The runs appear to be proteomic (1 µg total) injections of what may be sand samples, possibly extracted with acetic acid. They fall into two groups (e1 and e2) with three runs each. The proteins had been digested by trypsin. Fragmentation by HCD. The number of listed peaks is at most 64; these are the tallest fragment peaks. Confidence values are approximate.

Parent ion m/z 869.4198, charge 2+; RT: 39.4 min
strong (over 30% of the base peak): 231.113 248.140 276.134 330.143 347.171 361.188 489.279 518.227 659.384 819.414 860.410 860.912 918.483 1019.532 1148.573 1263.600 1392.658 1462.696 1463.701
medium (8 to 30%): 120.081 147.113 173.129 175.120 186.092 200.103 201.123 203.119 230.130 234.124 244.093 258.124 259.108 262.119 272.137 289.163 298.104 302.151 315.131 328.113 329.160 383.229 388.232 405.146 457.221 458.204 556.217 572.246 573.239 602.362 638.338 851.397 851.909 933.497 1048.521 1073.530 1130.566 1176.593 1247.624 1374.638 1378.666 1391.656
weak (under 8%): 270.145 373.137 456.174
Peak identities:
- imm F, 120.081
- int. TV-28, 173.129
- y(1), 175.120
- int. AQ, 200.103
- int. TV, 201.123
- int. QD, 244.093
- a(2), 248.140
- b(2)-18, 258.124
- b(2)-17, 259.108
- y(2)-17, 272.137
- b(2), 276.134
- y(2), 289.163
- int. AQD, 315.131
- b(3)-18, 329.160
- b(3)-17, 330.143
- b(3), 347.171
- int. QDE, 373.137
- y(3), 388.232
- b(4)-18, 457.221
- b(4)-17, 458.204
- y(4), 489.279
- b(5)-18, 572.246
- y(5), 602.362
- y(6), 659.384
- y(7), 819.414
- p-18(2+), 860.410
- p-18(2+) 13C, 860.912
- y(8), 918.483
- y(9), 1019.532
- y(10)-18, 1130.566
- y(10), 1148.573
- y(11), 1263.600
- y(12)-17, 1374.638
- y(12), 1391.656
- y(12) 13C, 1392.658
- y(13), 1462.696
- y(13) 13C, 1463.701
Best candidate: QFAQDETVC[Carbamidomethyl]GITVNR (confident, 99%)
Elemental formula: C72H116N22O26S | Bonds covered: 13 of 14 | Neutral mass: 1736.825 Da